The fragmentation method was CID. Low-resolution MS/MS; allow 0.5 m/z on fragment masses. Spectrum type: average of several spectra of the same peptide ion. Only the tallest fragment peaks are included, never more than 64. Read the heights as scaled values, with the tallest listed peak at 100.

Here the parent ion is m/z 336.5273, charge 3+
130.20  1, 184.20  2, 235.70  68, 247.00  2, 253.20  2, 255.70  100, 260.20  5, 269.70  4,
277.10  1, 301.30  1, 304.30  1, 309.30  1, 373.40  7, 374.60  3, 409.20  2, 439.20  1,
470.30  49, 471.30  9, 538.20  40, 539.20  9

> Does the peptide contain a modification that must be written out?
The answer is no.

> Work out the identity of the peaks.
235.70 -> y4(2+); 260.20 -> y2; 269.70 -> b4(2+); 373.40 -> y3; 470.30 -> y4; 471.30 -> y4 isotope; 538.20 -> b4; 539.20 -> b4 isotope

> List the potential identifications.
#1 DHWVPLLK (very high, 99%)

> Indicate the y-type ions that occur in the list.
y2, y3 and y4.

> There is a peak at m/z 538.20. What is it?
Assignment for m/z 538.20: b4, i.e. the first 4 residues (DHWV), charge 1+.